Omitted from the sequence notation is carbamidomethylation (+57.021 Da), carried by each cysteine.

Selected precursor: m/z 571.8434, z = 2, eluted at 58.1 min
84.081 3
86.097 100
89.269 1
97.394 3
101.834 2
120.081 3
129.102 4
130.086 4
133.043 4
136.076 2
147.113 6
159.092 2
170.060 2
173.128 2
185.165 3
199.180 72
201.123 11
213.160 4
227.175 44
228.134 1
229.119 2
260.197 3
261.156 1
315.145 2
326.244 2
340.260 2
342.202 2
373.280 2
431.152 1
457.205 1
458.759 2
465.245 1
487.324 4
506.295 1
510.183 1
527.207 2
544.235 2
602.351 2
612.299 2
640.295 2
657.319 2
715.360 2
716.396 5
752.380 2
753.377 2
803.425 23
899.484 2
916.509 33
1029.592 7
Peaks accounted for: 147.113 = y1 +K, 260.197 = y2 +L, 373.280 = y3 +L, 487.324 = y4 +N, 602.351 = y5 +D, 716.396 = y6 +N, 803.425 = y7 +S, 916.509 = y8 +L, 458.759 = y8++, 1029.592 = y9 +L, 227.175 = b2 +IL, 340.260 = b3 +L, 129.102 = y1-H2O, 130.086 = y1-NH3, 899.484 = y8-NH3, 506.295 = y9-H2O++, 753.377 = b7-NH3, 199.180 = a2, 173.128 = internal LS-CO, 201.123 = internal LS, 228.134 = internal NL, 431.152 = internal SNDN, 457.205 = internal NDNL, 84.081 = Imm-K-NH3, 86.097 = Imm-L/I
Likeliest peptide: ILLSNDNLLK
Chance of being right: 99%
Other contenders: none
Modifications: none
Formula: C51H91N13O16
Monoisotopic mass: 1141.6707 Da
Bonds covered: 9 of 9

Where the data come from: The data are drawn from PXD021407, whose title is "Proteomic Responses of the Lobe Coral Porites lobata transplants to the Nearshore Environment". Sample origin: Porites lobata. Experimental condition: material: coral fragment; extract: host S9 post-mitochondrial protein fraction, tryptic digest. Enzymatic digestion was performed using trypsin. MS/MS on Q Exactive, fragmentation by HCD.